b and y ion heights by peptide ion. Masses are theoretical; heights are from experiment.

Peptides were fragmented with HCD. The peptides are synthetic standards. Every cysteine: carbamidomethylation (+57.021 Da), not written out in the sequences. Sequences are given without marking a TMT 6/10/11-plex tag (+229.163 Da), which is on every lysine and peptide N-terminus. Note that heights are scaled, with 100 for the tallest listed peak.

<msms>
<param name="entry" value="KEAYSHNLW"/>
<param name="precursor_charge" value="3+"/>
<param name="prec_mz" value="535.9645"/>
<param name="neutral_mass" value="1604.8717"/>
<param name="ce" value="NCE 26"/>
<mz>587.835 644.856 519.305 318.181 205.097 701.398 475.789 1037.603 358.739 394.258</mz>
<intensity>100 79 45 21 17 17 10 7 3 3</intensity>
<ion>"b6++" "b7++" "b5++" "y2" "y1" "b8++" "b4++" "b5" "b2++" "b3++"</ion>
</msms>

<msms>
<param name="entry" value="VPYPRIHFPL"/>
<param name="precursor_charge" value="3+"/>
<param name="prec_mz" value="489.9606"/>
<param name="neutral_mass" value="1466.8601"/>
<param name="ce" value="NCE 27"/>
<mz>620.364 229.155 546.829 329.239 376.223 421.758 478.300</mz>
<intensity>100 69 47 7 6 2 2</intensity>
<ion>"b8++" "y2" "b7++" "b1" "y3" "b5++" "b6++"</ion>
</msms>

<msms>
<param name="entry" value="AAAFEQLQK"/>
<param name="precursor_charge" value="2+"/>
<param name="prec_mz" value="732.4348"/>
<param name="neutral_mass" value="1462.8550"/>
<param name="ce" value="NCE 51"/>
<mz>301.207 372.244 443.282 590.350 376.276 719.393 373.242 504.334 847.451 617.418</mz>
<intensity>100 94 75 23 14 14 13 6 3 1</intensity>
<ion>"b1" "b2" "b3" "b4" "y1" "b5" "y4++" "y2" "b6" "y3"</ion>
</msms>

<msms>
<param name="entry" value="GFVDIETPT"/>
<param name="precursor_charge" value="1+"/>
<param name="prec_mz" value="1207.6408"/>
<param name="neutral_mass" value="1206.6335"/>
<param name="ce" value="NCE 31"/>
<mz>648.355 890.482 991.530 761.440 434.260 533.328 287.192 217.118 1088.583</mz>
<intensity>100 59 31 26 15 13 4 2 2</intensity>
<ion>"b4" "b6" "b7" "b5" "b2" "b3" "b1" "y2" "b8"</ion>
</msms>

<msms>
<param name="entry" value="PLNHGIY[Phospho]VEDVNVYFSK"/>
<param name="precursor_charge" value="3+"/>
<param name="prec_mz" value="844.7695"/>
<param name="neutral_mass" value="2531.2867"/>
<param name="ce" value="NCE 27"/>
<mz>830.900 773.440 724.345 880.435 610.376 773.879 463.308 986.551 552.776 666.831 376.276 602.310 872.508 961.966 374.719 1085.619 861.514 431.261 691.409 1200.646 1329.689 1428.757 554.350</mz>
<intensity>100 88 81 64 48 37 35 23 21 21 19 17 14 8 7 6 5 4 4 4 3 3 2</intensity>
<ion>"b12++" "y4" "b10++" "b13++" "y3" "b11++" "y2" "y6" "b7++" "b9++" "y1" "b8++" "y5" "b14++" "b5++" "y7" "b6" "b6++" "b4" "y8" "y9" "y10" "b3"</ion>
</msms>

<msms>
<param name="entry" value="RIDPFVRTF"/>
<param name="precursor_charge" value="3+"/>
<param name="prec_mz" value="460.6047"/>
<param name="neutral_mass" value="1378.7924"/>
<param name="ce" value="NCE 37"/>
<mz>307.695 766.425 193.639 522.303 386.271 429.755 669.372 166.086 423.235 614.382 250.181 267.134 479.290</mz>
<intensity>100 29 8 5 3 3 3 2 2 2 1 1 1</intensity>
<ion>"b3++" "y6" "b1++" "y4" "b1" "b5++" "y5" "y1" "y3" "b3" "b2++" "y2" "b6++"</ion>
</msms>

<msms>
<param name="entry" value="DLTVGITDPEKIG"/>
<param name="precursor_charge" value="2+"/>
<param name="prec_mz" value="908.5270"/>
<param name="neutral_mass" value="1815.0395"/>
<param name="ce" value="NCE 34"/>
<mz>772.477 1044.578 345.197 559.329 715.419 458.281 658.397 546.381 814.469 828.503 1158.657 871.011 988.551 887.504 929.551 1257.725 675.424 1358.773 1471.857 1101.635 1270.673</mz>
<intensity>100 46 42 36 24 20 20 17 17 12 12 8 8 6 5 4 3 3 3 2 2</intensity>
<ion>"y5" "b8" "b1" "b3" "b5" "b2" "b4" "y3" "b11++" "b6" "y9" "b12++" "y7" "y6" "b7" "y10" "y4" "y11" "y12" "y8" "b10"</ion>
</msms>